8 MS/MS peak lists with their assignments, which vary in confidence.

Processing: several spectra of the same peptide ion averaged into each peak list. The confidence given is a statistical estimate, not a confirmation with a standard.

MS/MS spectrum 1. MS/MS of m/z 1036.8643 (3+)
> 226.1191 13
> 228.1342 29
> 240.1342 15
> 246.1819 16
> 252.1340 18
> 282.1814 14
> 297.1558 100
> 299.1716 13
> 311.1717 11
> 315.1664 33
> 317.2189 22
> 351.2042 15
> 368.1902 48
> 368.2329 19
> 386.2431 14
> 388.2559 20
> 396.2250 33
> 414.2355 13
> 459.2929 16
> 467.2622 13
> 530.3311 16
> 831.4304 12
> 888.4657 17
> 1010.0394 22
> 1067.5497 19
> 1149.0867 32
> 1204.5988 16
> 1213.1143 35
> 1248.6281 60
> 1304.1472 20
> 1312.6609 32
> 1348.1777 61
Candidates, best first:
- AGVSVAQAQYDLMLAGYRNEEIAQAAAAVK | 99%
Bonds covered: 15 of 29
Matched peaks:
b3: 228.1342
y2: 246.1819
b4-H2O: 297.1558
VAQ internal: 299.1716
b4: 315.1664
y3: 317.2189
a5: 386.2431
y4: 388.2559
b5-H2O: 396.2250
b5: 414.2355
y5: 459.2929
b6-H2O: 467.2622
y6: 530.3311
y16++: 831.4304
y19++: 1010.0394
y20++: 1067.5497
y21++: 1149.0867
y22-NH3++: 1204.5988
y22++: 1213.1143
y23++: 1248.6281
y24-NH3++: 1304.1472
y24++: 1312.6609
y25++: 1348.1777

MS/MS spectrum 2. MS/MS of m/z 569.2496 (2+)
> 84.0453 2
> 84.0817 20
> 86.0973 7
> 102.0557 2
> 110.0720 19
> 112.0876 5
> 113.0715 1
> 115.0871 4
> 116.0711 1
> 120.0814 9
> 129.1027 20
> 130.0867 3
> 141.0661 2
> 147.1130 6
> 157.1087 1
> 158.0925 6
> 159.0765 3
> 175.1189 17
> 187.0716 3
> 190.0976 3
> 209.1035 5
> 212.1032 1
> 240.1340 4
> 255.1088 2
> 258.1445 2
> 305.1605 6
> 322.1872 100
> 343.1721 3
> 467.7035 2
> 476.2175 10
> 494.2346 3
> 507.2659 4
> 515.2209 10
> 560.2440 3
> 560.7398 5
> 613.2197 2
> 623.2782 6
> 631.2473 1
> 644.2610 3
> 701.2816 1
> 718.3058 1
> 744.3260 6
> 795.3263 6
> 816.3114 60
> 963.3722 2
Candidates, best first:
- ADRGDEGDFR | 99%
Bonds covered: 7 of 9
Matched peaks:
imm. E-H2O: 84.0453
imm. E: 102.0557
imm. R-NH3: 112.0876
imm. F: 120.0814
y1-H2O: 157.1087
y1-NH3: 158.0925
a2: 159.0765
y1: 175.1189
b2: 187.0716
y2-NH3: 305.1605
y2: 322.1872
b3: 343.1721
y8-NH3++: 467.7035
y8++: 476.2175
y4: 494.2346
b5: 515.2209
precursor-H2O++: 560.2440
precursor-NH3++: 560.7398
y5: 623.2782
b6: 644.2610
b7: 701.2816
y7: 795.3263
b8: 816.3114
b9: 963.3722

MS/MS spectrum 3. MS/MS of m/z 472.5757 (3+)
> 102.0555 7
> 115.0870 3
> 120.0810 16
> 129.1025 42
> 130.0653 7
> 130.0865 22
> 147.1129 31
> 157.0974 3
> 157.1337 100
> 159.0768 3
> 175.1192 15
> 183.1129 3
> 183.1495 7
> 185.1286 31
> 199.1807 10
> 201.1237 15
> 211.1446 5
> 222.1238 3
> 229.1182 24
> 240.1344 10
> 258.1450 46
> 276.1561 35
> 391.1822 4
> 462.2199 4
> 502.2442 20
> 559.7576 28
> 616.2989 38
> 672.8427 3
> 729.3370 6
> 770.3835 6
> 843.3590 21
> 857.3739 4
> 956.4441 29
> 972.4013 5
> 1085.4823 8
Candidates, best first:
- ALIDAARNEADEK | 99%
Bonds covered: 8 of 12
Matched peaks:
imm. E: 102.0555
y1-H2O: 129.1025
y1-NH3: 130.0865
y1: 147.1129
a2: 157.1337
b2: 185.1286
ID-CO internal: 201.1237
ID internal: 229.1182
y2-H2O: 258.1450
y2: 276.1561
y3: 391.1822
y4: 462.2199
y9++: 502.2442
y10++: 559.7576
y11++: 616.2989
y12++: 672.8427

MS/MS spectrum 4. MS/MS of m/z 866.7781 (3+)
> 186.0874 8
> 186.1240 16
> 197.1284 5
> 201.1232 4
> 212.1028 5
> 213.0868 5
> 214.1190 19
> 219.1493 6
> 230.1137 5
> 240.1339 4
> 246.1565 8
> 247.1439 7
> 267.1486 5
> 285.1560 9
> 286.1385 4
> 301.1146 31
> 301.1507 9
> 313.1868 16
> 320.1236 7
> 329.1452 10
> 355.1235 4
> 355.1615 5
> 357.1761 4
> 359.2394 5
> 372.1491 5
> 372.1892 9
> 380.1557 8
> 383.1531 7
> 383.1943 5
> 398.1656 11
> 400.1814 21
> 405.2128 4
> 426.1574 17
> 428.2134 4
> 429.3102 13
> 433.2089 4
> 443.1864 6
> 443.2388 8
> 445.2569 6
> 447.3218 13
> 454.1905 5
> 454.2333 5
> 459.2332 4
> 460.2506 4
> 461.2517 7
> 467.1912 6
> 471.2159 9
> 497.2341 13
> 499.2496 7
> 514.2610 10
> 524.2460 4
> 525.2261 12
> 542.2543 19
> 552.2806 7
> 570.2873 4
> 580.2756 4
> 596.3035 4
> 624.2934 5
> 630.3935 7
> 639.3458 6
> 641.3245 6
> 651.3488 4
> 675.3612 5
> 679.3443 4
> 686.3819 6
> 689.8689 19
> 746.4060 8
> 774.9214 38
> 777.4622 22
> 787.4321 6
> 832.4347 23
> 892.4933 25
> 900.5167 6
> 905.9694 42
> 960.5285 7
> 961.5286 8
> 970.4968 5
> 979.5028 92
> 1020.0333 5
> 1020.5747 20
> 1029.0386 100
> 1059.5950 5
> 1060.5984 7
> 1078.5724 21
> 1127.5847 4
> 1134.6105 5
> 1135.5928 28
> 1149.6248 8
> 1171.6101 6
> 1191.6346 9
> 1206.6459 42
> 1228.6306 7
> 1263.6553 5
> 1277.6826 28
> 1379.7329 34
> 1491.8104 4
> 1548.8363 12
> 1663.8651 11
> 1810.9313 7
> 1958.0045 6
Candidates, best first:
- AAN[+0.9840]ANVVFFDGITAGEKDFSALIAR | 98%
Bonds covered: 19 of 24
Matched peaks:
AN internal: 186.0874
NV-CO internal: 186.1240
NV internal: 214.1190
VF-CO internal: 219.1493
a3: 230.1137
y2: 246.1565
VF internal: 247.1439
ANV internal: 285.1560
DGI internal: 286.1385
N[+0.9840]AN internal: 301.1146
a4: 301.1507
NVV internal: 313.1868
FDG internal: 320.1236
b4: 329.1452
y3: 359.2394
AN[+0.9840]AN internal: 372.1491
N[+0.9840]ANV internal: 400.1814
b5-NH3: 426.1574
FDGI internal: 433.2089
b5: 443.1864
NVVF internal: 460.2506
FFDG internal: 467.1912
a6: 514.2610
b6-H2O: 524.2460
b6-NH3: 525.2261
b6: 542.2543
b7-NH3: 624.2934
y6: 630.3935
y12++: 639.3458
b7: 641.3245
y13++: 689.8689
y14++: 746.4060
y15++: 774.9214
y7: 777.4622
y16++: 832.4347
y8: 892.4933
y17++: 905.9694
y18-H2O++: 970.4968
y18++: 979.5028
y19-H2O++: 1020.0333
y9: 1020.5747
y19++: 1029.0386
y20++: 1078.5724
y21++: 1135.5928
y10: 1149.6248
y11: 1206.6459
y23++: 1228.6306
y12: 1277.6826
y14: 1491.8104
y15: 1548.8363
y16: 1663.8651
y17: 1810.9313
y18: 1958.0045

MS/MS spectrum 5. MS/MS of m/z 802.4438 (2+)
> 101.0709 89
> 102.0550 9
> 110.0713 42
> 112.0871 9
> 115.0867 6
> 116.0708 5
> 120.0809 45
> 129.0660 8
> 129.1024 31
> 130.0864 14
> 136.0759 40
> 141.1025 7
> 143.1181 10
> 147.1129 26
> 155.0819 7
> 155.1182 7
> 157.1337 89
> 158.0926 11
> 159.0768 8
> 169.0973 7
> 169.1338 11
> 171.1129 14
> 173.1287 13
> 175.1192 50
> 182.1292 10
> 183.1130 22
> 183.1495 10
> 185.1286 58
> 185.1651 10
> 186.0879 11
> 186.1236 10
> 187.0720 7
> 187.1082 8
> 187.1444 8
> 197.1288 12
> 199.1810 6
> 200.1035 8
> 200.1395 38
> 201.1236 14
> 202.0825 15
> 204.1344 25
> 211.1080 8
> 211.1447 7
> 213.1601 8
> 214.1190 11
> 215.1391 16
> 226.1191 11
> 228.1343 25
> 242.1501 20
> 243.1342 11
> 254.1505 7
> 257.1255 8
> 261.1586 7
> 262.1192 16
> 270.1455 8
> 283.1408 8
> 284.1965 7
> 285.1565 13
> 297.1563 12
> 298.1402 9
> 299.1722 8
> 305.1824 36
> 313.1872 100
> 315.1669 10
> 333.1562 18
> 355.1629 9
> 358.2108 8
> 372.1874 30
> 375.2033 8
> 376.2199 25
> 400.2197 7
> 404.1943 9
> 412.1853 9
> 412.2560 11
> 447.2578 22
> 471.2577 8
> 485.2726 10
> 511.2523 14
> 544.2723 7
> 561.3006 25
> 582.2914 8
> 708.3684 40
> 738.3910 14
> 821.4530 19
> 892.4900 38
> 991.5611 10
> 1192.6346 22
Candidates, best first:
- AIQVSNVAIFNAATGK | 99%
Bonds covered: 13 of 15
Matched peaks:
imm. Q: 101.0709
imm. F: 120.0809
y1-H2O: 129.1024
y1-NH3: 130.0864
VA-CO internal: 143.1181
y1: 147.1129
a2: 157.1337
NA-CO internal: 158.0926
TG internal: 159.0768
VA internal: 171.1129
b2: 185.1286
NA internal: 186.0879
y2-H2O: 186.1236
y2-NH3: 187.1082
QV-CO internal: 200.1395
SN internal: 202.0825
y2: 204.1344
NV internal: 214.1190
QV internal: 228.1343
IQ internal: 242.1501
NAA internal: 257.1255
IF internal: 261.1586
FN internal: 262.1192
VAI internal: 284.1965
NVA internal: 285.1565
QVS-H2O internal: 297.1563
y3: 305.1824
b3: 313.1872
QVS internal: 315.1669
FNA internal: 333.1562
y4-H2O: 358.2108
SNVA internal: 372.1874
IFN internal: 375.2033
y4: 376.2199
VSNV internal: 400.2197
FNAA internal: 404.1943
b4: 412.2560
y5: 447.2578
y6-NH3: 544.2723
y6: 561.3006
y7: 708.3684
y8: 821.4530
y9: 892.4900
y10: 991.5611
y12: 1192.6346

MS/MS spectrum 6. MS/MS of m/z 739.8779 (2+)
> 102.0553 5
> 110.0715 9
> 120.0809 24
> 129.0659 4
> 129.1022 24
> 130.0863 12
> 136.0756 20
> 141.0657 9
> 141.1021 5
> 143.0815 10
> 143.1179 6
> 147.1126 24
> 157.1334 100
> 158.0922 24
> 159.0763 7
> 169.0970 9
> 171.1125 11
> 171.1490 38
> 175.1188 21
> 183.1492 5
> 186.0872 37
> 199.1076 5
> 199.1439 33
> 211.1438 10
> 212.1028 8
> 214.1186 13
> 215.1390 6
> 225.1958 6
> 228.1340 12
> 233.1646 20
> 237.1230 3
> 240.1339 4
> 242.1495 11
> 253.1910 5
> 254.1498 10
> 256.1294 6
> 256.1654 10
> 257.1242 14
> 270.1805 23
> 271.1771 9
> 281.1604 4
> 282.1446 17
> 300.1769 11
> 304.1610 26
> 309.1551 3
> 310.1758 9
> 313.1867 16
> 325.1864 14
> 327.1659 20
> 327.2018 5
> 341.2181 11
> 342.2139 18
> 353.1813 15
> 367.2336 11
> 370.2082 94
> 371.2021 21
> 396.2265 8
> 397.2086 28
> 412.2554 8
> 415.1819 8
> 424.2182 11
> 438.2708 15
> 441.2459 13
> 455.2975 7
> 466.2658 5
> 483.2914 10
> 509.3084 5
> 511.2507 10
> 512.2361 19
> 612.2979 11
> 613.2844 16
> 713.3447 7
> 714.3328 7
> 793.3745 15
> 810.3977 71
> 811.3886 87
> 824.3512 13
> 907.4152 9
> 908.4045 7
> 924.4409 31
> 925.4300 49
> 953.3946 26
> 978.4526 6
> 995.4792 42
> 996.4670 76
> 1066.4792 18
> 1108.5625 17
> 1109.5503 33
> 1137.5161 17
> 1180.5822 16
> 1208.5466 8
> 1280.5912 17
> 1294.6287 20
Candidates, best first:
- AINALANPTTN[+0.9840]SYK | 80%
- AINALAN[+0.9840]PTTNSYK | 15%
The doubt is over which residue is modified.
Matched peaks (top candidate):
y1-H2O: 129.1022
y1-NH3: 130.0863
imm. Y: 136.0756
y1: 147.1126
a2: 157.1334
NA-CO internal: 158.0922
PT-CO internal: 171.1125
NA internal: 186.0872
PT internal: 199.1076
NP internal: 212.1028
IN internal: 228.1340
ALA internal: 256.1654
a3: 271.1771
b3-H2O: 281.1604
b3-NH3: 282.1446
y2: 310.1758
a4: 342.2139
b4-NH3: 353.1813
b4: 370.2082
LANP internal: 396.2265
y3: 397.2086
INAL internal: 412.2554
PTTN[+0.9840] internal: 415.1819
a5: 455.2975
b5-NH3: 466.2658
b5: 483.2914
y4: 512.2361
y5: 613.2844
y6: 714.3328
y7-H2O: 793.3745
y7: 811.3886
y8-H2O: 907.4152
y8-NH3: 908.4045
y8: 925.4300
y9-H2O: 978.4526
y9: 996.4670
y10: 1109.5503
y11: 1180.5822
y12: 1294.6287

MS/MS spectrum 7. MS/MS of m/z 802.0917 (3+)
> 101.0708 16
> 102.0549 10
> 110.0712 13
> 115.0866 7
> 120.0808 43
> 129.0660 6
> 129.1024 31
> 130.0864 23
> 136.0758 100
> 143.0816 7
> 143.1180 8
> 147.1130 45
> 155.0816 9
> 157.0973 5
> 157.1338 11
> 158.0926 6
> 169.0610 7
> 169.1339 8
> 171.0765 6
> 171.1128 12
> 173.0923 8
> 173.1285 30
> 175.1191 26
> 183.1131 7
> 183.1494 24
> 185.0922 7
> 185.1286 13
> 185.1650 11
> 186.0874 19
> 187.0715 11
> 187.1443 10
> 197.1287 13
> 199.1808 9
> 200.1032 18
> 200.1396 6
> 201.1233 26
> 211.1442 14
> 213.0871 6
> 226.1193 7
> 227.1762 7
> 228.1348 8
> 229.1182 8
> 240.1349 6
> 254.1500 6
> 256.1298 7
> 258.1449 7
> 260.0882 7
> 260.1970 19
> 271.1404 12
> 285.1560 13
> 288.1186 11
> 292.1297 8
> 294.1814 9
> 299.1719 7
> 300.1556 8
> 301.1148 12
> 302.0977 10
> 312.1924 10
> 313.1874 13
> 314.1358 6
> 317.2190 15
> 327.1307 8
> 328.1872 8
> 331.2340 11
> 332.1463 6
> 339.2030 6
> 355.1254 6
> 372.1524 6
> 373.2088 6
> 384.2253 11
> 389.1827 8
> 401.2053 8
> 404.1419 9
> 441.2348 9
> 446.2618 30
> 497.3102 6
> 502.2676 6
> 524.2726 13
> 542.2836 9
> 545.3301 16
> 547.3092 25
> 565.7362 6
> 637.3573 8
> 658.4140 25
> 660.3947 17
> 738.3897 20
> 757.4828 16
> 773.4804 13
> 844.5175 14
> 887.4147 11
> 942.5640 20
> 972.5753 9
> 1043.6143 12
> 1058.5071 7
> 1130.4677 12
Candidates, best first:
- AGYPITETLSGSGDLGQVLVDAIK | 99%
Bonds covered: 12 of 23
Matched peaks:
a2: 101.0708
imm. E: 102.0549
b2: 129.0660
y1-H2O: 129.1024
y1-NH3: 130.0864
imm. Y: 136.0758
y1: 147.1130
LSG-H2O internal: 240.1349
LSG internal: 258.1449
SGD internal: 260.0882
y2: 260.1970
GQV internal: 285.1560
b3: 292.1297
PIT-H2O internal: 294.1814
LGQ internal: 299.1719
DAI internal: 300.1556
PIT internal: 312.1924
TET-H2O internal: 314.1358
LVD internal: 328.1872
y3: 331.2340
TET internal: 332.1463
b4: 389.1827
PITE internal: 441.2348
y4: 446.2618
b5: 502.2676
PITET internal: 542.2836
y5: 545.3301
y6: 658.4140
y7: 757.4828
y9: 942.5640

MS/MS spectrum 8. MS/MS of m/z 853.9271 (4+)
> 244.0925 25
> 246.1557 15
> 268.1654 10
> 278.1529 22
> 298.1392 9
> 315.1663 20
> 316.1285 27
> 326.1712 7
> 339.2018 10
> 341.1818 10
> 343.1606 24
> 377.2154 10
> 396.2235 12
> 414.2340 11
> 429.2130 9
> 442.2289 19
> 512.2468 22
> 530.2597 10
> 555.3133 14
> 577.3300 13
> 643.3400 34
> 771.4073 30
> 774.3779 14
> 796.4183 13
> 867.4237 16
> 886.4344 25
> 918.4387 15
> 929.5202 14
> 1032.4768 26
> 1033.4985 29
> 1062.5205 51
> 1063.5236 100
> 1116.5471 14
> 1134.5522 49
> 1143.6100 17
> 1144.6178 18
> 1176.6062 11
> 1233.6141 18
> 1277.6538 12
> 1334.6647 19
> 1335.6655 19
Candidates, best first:
- AGDVVLTGTPDGVGPLQSGDELTVTFDGHSLTTR | 90%
Bonds covered: 13 of 33
Matched peaks:
b3: 244.0925
GPL internal: 268.1654
a4: 315.1663
PLQ internal: 339.2018
b4: 343.1606
y3: 377.2154
GPLQ internal: 396.2235
a5: 414.2340
b5: 442.2289
b6: 555.3133
y5: 577.3300
y7: 771.4073
y8: 886.4344
y17++: 918.4387
y9: 1033.4985
y10-H2O: 1116.5471
y10: 1134.5522
y11: 1233.6141
y12: 1334.6647
y12 isotope: 1335.6655

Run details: Sample: Escherichia coli. For these spectra the fragmentation method was HCD.